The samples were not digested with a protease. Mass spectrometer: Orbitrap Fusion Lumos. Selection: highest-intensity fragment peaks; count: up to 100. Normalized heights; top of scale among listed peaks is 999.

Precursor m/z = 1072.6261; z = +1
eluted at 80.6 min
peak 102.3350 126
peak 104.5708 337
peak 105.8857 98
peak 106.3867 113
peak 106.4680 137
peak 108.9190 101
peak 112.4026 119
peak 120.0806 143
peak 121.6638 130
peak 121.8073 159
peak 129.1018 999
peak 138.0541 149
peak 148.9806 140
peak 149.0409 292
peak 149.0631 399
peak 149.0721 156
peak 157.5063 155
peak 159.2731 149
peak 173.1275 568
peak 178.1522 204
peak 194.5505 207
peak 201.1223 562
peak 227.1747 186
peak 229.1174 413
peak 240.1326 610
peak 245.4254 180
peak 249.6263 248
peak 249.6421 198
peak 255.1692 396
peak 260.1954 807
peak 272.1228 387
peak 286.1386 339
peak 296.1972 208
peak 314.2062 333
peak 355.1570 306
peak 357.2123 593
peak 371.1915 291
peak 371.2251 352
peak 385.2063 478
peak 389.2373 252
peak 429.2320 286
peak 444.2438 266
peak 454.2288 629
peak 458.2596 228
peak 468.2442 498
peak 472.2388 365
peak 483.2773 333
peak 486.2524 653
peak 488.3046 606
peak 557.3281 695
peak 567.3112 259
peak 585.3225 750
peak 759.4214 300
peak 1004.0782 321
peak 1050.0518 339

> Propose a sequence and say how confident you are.
SLLDGVVEKL
Confidence: 0.99
Could also be: -

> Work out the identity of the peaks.
a2 173.1275; b2 201.1223; y2 260.1954; int(DGV) 272.1228; int(LDG) 286.1386; b3 314.2062; int(VEK) 357.2123; int(DGVV) 371.1915; y3-H2O 371.2251; int(LDGV) 385.2063; y3 389.2373; b4 429.2320; a5 458.2596; b5-H2O 468.2442; b5 486.2524; y4 488.3046; a6 557.3281; b6-H2O 567.3112; b6 585.3225; y7 759.4214

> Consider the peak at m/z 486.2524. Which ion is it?
Identity of m/z 486.2524: b5 - the first 5 residues (SLLDG), charge 1+.

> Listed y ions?
y2, y3, y4 and y7.

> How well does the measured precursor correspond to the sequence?
Since the calculated m/z is 1072.6249, the error works out to +1.2 ppm.